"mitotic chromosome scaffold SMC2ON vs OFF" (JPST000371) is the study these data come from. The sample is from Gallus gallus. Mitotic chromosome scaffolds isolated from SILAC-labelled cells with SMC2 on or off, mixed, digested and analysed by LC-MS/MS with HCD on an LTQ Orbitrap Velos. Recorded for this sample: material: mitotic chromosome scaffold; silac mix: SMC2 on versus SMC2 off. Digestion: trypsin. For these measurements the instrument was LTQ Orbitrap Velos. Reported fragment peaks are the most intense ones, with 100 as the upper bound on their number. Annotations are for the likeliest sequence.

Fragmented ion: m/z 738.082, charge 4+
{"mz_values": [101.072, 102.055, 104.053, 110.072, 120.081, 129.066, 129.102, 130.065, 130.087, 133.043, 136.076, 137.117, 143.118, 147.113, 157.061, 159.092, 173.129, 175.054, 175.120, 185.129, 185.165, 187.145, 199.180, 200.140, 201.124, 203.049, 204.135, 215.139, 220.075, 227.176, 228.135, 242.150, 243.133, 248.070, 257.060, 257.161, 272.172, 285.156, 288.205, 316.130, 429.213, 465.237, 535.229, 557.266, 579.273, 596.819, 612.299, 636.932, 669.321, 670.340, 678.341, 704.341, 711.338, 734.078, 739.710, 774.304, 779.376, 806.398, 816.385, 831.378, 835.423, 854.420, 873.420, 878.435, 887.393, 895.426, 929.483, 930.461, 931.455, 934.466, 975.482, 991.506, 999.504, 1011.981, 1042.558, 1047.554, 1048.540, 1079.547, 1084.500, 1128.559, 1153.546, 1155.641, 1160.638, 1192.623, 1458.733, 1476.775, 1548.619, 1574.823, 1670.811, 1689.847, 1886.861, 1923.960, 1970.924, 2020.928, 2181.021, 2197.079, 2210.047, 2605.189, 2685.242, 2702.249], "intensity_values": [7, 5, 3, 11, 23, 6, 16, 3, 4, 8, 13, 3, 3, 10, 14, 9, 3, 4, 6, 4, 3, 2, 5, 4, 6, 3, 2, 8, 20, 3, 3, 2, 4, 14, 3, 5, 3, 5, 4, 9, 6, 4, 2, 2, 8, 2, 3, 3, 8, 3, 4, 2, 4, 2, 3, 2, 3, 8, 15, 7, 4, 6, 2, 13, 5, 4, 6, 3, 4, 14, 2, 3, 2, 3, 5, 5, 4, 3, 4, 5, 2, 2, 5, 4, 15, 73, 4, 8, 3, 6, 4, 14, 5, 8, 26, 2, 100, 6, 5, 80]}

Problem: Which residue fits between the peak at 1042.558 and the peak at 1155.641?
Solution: Subtraction gives 113.083, which matches the residue mass of leucine or isoleucine (L/I) (113.084).

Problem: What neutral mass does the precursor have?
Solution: That works out to 2948.299 Da: (m/z − 1.00728) × 4.

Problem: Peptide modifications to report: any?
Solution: Yes - carbamidomethylation on C1 and carbamidomethylation on C10.

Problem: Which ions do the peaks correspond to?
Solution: 101.072 immonium Q, 110.072 immonium H, 120.081 immonium F, 129.102 y1-H2O, 130.087 y1-NH3, 133.043 a1, 147.113 y1, 220.075 a2, 248.070 b2, 535.229 internal PDGQH, 612.299 y6, 669.321 y7, 816.385 y8, 1042.558 y10, 1155.641 y11, 2605.189 y24, 2702.249 y25

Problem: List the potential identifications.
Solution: C(cam)SPDGQHFAC(cam)TDSHGHLLIFGFGSSSK
Conf.: 99%

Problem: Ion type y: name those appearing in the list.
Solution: y1, y6, y7, y8, y10, y11, y24 and y25.

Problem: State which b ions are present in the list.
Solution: b2.

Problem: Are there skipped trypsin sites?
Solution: No missed cleavages.